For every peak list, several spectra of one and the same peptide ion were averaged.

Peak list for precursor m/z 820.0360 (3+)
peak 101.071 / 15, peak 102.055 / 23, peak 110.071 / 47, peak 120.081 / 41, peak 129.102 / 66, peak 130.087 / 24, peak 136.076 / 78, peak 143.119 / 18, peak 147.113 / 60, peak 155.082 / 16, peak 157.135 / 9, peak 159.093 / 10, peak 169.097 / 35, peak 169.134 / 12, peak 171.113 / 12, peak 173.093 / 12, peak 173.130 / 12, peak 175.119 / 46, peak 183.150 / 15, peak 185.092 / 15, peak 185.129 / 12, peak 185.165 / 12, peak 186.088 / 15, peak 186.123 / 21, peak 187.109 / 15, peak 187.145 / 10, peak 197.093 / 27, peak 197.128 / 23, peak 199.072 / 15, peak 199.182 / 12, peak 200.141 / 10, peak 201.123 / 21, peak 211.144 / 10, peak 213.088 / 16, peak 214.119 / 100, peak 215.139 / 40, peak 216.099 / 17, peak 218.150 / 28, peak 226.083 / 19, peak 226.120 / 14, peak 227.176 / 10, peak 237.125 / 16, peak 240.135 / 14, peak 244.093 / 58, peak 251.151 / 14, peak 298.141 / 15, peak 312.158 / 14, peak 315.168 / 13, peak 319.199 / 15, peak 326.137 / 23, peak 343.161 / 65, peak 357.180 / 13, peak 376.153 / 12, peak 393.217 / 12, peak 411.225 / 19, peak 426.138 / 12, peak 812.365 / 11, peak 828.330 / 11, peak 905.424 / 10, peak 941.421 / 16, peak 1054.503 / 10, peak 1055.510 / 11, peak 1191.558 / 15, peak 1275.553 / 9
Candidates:
* VNEIETYM(ox)DGVHLIC(gsh)TTAK (99%)
Modifications: oxidation on M8 and glutathionylation on C15
Elemental formula: C102H164N26O38S3
Theoretical neutral mass: 2457.0862 Da
Explained intensity: 61%
Protein: PTS system galactitol-specific EIIB component (gatB, P37188)
Protein positions: 41-59
Species: Escherichia coli
Annotated peaks:
peak 101.071 / 15 [n/a], peak 102.055 / 23 [immonium E], peak 110.071 / 47 [immonium H], peak 120.081 / 41 [n/a], peak 129.102 / 66 [y1-H2O], peak 130.087 / 24 [y1-NH3], peak 136.076 / 78 [immonium Y], peak 143.119 / 18 [n/a], peak 147.113 / 60 [y1], peak 155.082 / 16 [internal-TA-H2O], peak 157.135 / 9 [n/a], peak 159.093 / 10 [n/a], peak 169.097 / 35 [n/a], peak 169.134 / 12 [n/a], peak 171.113 / 12 [n/a], peak 173.093 / 12 [internal-TA], peak 173.130 / 12 [n/a], peak 175.119 / 46 [n/a], peak 183.150 / 15 [n/a], peak 185.092 / 15 [n/a], peak 185.129 / 12 [n/a], peak 185.165 / 12 [n/a], peak 186.088 / 15 [n/a], peak 186.123 / 21 [a2], peak 187.109 / 15 [n/a], peak 187.145 / 10 [n/a], peak 197.093 / 27 [b2-NH3], peak 197.128 / 23 [n/a], peak 199.072 / 15 [n/a], peak 199.182 / 12 [internal-LI-CO], peak 200.141 / 10 [y2-H2O], peak 201.123 / 21 [y2-NH3], peak 211.144 / 10 [n/a], peak 213.088 / 16 [n/a], peak 214.119 / 100 [b2], peak 215.139 / 40 [n/a], peak 216.099 / 17 [internal-NE-CO], peak 218.150 / 28 [y2], peak 226.083 / 19 [internal-NE-H2O], peak 226.120 / 14 [n/a], peak 227.176 / 10 [internal-LI], peak 237.125 / 16 [n/a], peak 240.135 / 14 [n/a], peak 244.093 / 58 [internal-NE], peak 251.151 / 14 [internal-HL], peak 298.141 / 15 [n/a], peak 312.158 / 14 [n/a], peak 315.168 / 13 [a3], peak 319.199 / 15 [y3], peak 326.137 / 23 [b3-NH3], peak 343.161 / 65 [b3], peak 357.180 / 13 [internal-NEI], peak 376.153 / 12 [n/a], peak 393.217 / 12 [n/a], peak 411.225 / 19 [n/a], peak 426.138 / 12 [internal-YM(ox)D], peak 812.365 / 11 [n/a], peak 828.330 / 11 [y5], peak 905.424 / 10 [n/a], peak 941.421 / 16 [y6], peak 1054.503 / 10 [y7], peak 1055.510 / 11 [y7 M+1], peak 1191.558 / 15 [y8], peak 1275.553 / 9 [n/a]

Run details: Species sampled: Escherichia coli. Fragmentation technique: HCD.